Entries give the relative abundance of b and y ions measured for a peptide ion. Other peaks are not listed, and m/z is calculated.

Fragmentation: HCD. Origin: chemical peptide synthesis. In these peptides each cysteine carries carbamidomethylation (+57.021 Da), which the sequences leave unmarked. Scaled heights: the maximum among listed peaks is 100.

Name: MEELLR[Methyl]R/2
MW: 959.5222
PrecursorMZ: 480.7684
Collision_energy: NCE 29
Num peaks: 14
175.119 70 y1
261.090 47 b2
286.206 52 y4^2
345.236 6 y2
350.727 100 y5^2
390.133 28 b3
415.248 25 y6^2
458.320 7 y3
503.217 16 b4
571.404 6 y4
616.301 3 b5
700.446 14 y5
786.418 44 b6
829.489 7 y6

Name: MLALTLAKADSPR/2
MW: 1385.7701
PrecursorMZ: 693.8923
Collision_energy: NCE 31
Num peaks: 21
175.119 53 y1
245.132 47 b2
272.172 12 y2
316.169 86 b3
359.204 49 y3
429.253 21 b4
474.231 14 y4
479.769 24 y9^2
530.301 18 b5
536.311 41 y10^2
545.268 43 y5
571.830 63 y11^2
628.372 26 y12^2
673.363 59 y6
714.422 9 b7
744.400 88 y7
857.484 65 y8
958.532 100 y9
1028.581 17 b10
1071.616 23 y10
1142.653 40 y11

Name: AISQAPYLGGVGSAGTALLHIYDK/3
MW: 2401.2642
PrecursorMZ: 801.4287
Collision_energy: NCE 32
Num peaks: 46
147.113 12 y1
185.128 76 b2
262.140 15 y2
272.160 14 b3
338.177 2 y5^2
394.719 1 y6^2
400.219 21 b4
425.203 50 y3
451.261 1 y7^2
471.256 40 b5
486.779 2 y8^2
537.303 2 y9^2
538.287 30 y4
565.814 3 y10^2
568.309 1 b6
601.332 3 y11^2
644.848 2 y12^2
673.359 11 y13^2
675.346 50 y5
722.893 4 y14^2
731.372 7 b7
751.404 7 y15^2
779.915 22 y16^2
788.430 23 y6
836.457 30 y17^2
844.456 2 b8
901.514 16 y7
917.989 11 y18^2
958.499 9 b10
966.515 100 y19^2
972.551 14 y8
1002.033 21 y20^2
1057.568 4 b11
1066.063 1 y21^2
1073.599 7 y9
1109.579 7 y22^2
1114.589 1 b12
1130.620 30 y10
1201.658 17 y11
1288.690 12 y12
1329.680 1 b15
1345.711 47 y13
1444.779 7 y14
1501.801 11 y15
1558.822 27 y16
1671.906 9 y17

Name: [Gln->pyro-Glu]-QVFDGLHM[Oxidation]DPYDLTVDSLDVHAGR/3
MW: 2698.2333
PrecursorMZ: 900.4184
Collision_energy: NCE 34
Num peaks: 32
175.119 23 y1
211.108 5 b2
220.622 10 y4^2
232.140 15 y2
270.156 8 y5^2
303.178 31 y3
327.670 3 y6^2
358.176 9 b3
427.728 8 y8^2
440.236 45 y4
473.203 8 b4
485.241 6 y9^2
521.719 3 b9^2
530.225 20 b5
534.775 4 y10^2
539.305 76 y5
570.245 14 b10^2
585.299 3 y11^2
654.332 51 y6
767.416 17 y7
780.367 23 b7
854.448 59 y8
927.403 11 b8
969.475 100 y9
1042.430 45 b9
1068.543 48 y10
1139.483 5 b10
1169.591 35 y11
1282.675 8 y12
1302.546 7 b11
1397.702 8 y13
1417.573 23 b12

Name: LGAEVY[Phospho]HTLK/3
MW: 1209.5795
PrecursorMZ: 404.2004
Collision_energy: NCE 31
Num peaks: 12
147.113 85 y1
171.113 28 b2
260.197 13 y2
361.245 30 y3
371.170 7 y5^2
420.704 12 y6^2
485.226 9 y7^2
498.303 30 y4
520.744 26 y8^2
549.255 27 y9^2
741.333 100 y5
840.402 71 y6

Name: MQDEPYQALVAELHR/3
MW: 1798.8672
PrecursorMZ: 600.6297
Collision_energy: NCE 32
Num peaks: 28
175.119 24 y1
260.106 30 b2
312.178 14 y2
313.174 8 y5^2
362.709 9 y6^2
375.133 12 b3
419.251 4 y7^2
425.262 22 y3
454.769 4 y8^2
504.176 17 b4
518.799 5 y9^2
554.305 26 y4
600.330 22 y10^2
625.342 100 y5
648.857 44 y11^2
713.378 4 y12^2
724.410 93 y6
764.292 10 b6
770.891 7 y13^2
834.921 2 y14^2
837.494 47 y7
892.351 6 b7
908.531 51 y8
963.388 16 b8
1036.590 17 y9
1076.472 3 b9
1199.653 4 y10
1296.706 6 y11

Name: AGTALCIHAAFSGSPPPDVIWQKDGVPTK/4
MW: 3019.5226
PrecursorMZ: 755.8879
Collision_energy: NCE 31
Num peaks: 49
129.066 6 b2
147.113 14 y1
230.114 18 b3
248.160 8 y2
251.155 3 y5^2
301.151 8 b4
345.213 82 y3
414.235 4 b5
444.282 2 y4
448.226 3 b9^2
494.937 1 y13^3
501.303 21 y5
527.287 15 y14^3
529.785 10 y9^2
559.638 31 y15^3
586.327 5 y10^2
616.330 10 y6
629.306 2 b13^2
635.861 5 y11^2
709.369 4 y20^3
741.901 22 y13^2
744.425 16 y7
778.734 3 y22^3
790.428 81 y14^2
824.408 5 b8
838.954 100 y15^2
869.772 4 y24^3
872.484 11 y8
882.470 6 y16^2
895.445 7 b9
910.981 6 y17^2
931.146 3 y26^3
954.497 7 y18^2
966.483 11 b10
1028.031 5 y19^2
1058.563 26 y9
1063.549 4 y20^2
1099.068 2 y21^2
1113.551 5 b11
1167.598 2 y22^2
1171.647 12 y10
1200.583 2 b12
1257.604 2 b13
1270.715 5 y11
1344.636 3 b14
1385.742 3 y12
1482.795 14 y13
1579.848 10 y14
1676.901 2 y15

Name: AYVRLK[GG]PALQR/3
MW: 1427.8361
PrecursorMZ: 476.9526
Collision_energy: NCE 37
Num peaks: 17
175.119 19 y1
235.108 9 b2
245.642 1 b4^2
292.679 7 y5^2
303.178 6 y2
334.176 1 b3
416.262 14 y3
487.299 18 y4
490.277 14 b4
548.341 14 y8^2
584.352 100 y5
597.875 70 y9^2
603.361 7 b5
679.407 25 y10^2
826.489 5 y6
845.499 4 b6
939.573 7 y7

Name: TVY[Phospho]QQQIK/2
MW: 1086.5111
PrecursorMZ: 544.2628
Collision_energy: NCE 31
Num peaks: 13
147.113 10 y1
201.123 26 b2
260.197 6 y2
388.255 6 y3
444.153 7 b3
493.739 15 y7^2
516.314 9 y4
572.212 2 b4
644.373 11 y5
700.270 2 b5
828.329 2 b6
887.402 100 y6
986.471 4 y7

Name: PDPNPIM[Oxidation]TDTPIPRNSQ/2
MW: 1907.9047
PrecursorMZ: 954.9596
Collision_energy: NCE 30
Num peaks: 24
147.076 5 y1
213.087 35 b2
310.140 6 b3
424.183 38 b4
504.252 2 y4
521.235 11 b5
601.305 100 y5
634.320 12 b6
743.372 51 y13^2
781.355 5 b7
800.393 8 y14^2
811.442 67 y7
848.920 85 y15^2
882.403 6 b8
912.490 64 y8
997.430 7 b9
1027.517 21 y9
1098.477 4 b10
1128.564 39 y10
1275.600 27 y11
1308.614 5 b12
1388.684 7 y12
1485.737 43 y13
1599.780 5 y14